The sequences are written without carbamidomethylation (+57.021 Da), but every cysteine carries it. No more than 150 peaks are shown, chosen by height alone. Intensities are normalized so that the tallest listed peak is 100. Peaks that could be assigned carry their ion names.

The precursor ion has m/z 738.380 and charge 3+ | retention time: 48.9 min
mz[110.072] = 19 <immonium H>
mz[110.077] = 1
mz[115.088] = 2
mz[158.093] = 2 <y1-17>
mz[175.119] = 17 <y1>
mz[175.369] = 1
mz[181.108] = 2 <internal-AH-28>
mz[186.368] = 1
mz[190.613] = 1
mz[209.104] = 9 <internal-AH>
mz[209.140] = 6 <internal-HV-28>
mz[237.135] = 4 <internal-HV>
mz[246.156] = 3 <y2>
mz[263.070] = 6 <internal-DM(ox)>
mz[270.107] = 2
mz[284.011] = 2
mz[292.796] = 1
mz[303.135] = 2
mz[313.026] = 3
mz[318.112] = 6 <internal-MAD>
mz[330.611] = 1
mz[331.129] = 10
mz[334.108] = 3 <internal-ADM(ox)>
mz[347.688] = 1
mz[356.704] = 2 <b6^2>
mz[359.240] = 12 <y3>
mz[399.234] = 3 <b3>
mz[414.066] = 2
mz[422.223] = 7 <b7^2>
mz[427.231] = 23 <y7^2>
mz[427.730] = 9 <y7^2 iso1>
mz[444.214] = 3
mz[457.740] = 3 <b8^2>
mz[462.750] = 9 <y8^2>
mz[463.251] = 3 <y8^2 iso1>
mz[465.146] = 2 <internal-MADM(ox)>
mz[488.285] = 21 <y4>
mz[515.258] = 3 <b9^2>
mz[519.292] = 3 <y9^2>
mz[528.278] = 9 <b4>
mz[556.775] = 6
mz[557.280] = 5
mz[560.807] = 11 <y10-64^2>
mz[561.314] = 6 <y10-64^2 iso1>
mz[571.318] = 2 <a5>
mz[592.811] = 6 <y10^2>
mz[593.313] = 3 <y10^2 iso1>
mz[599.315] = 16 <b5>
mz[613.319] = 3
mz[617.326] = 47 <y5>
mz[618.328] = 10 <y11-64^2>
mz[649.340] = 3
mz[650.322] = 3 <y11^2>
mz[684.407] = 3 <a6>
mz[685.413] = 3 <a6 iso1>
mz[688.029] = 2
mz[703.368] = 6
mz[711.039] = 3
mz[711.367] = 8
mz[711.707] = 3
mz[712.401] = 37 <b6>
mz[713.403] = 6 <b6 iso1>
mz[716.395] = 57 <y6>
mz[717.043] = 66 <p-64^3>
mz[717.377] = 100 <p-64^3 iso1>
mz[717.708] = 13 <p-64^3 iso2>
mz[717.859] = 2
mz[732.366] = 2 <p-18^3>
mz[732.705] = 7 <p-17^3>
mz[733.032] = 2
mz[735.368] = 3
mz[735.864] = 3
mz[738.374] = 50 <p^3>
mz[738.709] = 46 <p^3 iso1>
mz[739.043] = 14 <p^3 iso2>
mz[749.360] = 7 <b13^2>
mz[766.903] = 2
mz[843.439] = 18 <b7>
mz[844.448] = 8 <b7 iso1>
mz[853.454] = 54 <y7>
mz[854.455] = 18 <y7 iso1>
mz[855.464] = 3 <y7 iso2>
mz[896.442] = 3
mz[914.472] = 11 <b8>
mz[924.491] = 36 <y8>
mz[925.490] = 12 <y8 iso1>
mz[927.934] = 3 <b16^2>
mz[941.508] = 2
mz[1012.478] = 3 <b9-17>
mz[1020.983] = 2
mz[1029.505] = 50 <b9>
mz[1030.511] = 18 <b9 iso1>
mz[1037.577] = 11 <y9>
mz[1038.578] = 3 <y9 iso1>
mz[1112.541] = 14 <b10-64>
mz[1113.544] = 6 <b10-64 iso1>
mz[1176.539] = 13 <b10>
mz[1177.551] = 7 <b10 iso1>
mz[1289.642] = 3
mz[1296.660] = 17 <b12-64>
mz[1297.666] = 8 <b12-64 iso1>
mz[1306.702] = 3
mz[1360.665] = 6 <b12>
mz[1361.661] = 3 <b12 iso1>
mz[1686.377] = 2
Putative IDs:
1) RLEEALMADM(ox)LAHVEELAR (prob. 90%)
Molecular formula: C93H157N27O31S2; Theoretical neutral mass: 2212.0980 Da; Bond coverage: 16 of 18; Neutral mass: 2212.118 Da; Order not fixed by the main ion series: R1-E3

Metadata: Sample species: Homo sapiens. The proteins were cleaved with trypsin. The method of fragmentation was HCD.